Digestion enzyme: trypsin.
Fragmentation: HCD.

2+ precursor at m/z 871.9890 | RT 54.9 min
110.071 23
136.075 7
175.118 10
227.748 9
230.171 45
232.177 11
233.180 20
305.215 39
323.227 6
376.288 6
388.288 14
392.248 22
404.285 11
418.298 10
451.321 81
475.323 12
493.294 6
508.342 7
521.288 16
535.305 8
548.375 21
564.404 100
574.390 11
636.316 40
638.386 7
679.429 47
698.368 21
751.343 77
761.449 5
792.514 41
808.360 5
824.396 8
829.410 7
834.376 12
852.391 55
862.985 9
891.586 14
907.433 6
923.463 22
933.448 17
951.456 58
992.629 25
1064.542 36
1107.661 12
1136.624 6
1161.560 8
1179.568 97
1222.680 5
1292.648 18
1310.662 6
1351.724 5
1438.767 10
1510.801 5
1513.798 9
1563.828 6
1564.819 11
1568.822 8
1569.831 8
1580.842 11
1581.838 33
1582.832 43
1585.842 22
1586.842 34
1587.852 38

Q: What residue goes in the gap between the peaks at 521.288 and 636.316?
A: With a residue mass of 115.027, aspartate (D) matches the gap of 115.028.

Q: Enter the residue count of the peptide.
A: 10 amino acid residues.

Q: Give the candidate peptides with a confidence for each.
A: (tmtpro)-SEDDTVLDLK(tmtpro) - 99%

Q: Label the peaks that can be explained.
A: 305.215 [cleaved tag] | 392.248 [b1] | 451.321 [y1] | 493.294 [a2] | 521.288 [b2] | 564.404 [y2] | 636.316 [b3] | 679.429 [y3] | 751.343 [b4] | 792.514 [y4] | 824.396 [a5] | 834.376 [b5-H2O] | 852.391 [b5] | 862.985 [precursor-H2O 2+] | 891.586 [y5] | 923.463 [a6] | 933.448 [b6-H2O] | 951.456 [b6] | 992.629 [y6] | 1064.542 [b7] | 1107.661 [y7] | 1161.560 [b8-H2O] | 1179.568 [b8] | 1222.680 [y8] | 1292.648 [b9] | 1351.724 [y9]

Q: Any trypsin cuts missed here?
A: It has none.

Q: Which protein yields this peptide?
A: Ubiquitin-like domain-containing CTD phosphatase 1 (UBLCP1, Q8WVY7), residues 20 to 29.

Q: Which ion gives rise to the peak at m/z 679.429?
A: That's y3 at m/z 679.429, in other words the last 3 residues (DLK), charge 1+.

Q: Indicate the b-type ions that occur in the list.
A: b1, b2, b3, b4, b5, b6, b7, b8 and b9.